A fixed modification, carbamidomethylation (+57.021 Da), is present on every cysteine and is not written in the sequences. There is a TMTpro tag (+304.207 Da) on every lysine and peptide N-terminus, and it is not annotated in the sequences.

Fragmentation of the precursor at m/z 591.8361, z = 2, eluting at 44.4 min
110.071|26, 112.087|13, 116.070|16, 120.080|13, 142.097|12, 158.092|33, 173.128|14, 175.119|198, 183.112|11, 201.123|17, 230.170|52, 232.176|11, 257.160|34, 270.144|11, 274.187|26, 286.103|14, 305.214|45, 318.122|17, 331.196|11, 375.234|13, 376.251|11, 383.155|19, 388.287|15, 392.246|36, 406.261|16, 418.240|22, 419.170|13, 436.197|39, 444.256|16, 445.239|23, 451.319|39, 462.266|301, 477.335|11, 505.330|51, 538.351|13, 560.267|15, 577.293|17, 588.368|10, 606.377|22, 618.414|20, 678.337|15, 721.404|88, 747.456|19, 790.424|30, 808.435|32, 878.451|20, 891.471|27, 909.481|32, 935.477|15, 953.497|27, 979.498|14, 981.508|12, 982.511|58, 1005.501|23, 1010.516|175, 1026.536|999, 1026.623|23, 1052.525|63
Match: SLTDSTVR (confidence 99%)
Modifications: only the fixed ones
Chemical formula: C43[13C]7H88N12[15N]2O18
Monoisotopic mass: 1181.6577 Da
Precursor error: -0.0 ppm
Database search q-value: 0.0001
From protein: DBH-like monooxygenase protein 1 (Moxd1, Q9CXI3)
Protein positions: 135-142
Organism: Mus musculus
Neutral mass: 1181.658 Da
Order not shown by the fragments: none
What each peak is: 175.119: y1, 274.187: y2, 375.234: y3, 462.266: y4, 577.293: y5, 678.337: y6, 392.246: b1, 505.330: b2, 606.377: b3, 721.404: b4, 808.435: b5, 909.481: b6, 158.092: y1-NH3, 257.160: y2-NH3, 444.256: y4-H2O, 445.239: y4-NH3, 560.267: y5-NH3, 588.368: b3-H2O, 790.424: b5-H2O, 891.471: b6-H2O, 477.335: a2, 112.087: imm. R-NH3, 305.214: tag ion

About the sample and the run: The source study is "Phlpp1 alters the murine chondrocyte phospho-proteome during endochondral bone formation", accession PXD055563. The biological source of the sample is Mus musculus. Experimental condition: material: chondrocytes; extract: total protein (unenriched); fraction: 11. Proteins were digested with trypsin. The mass spectrometer used for acquisition was Orbitrap Fusion Lumos.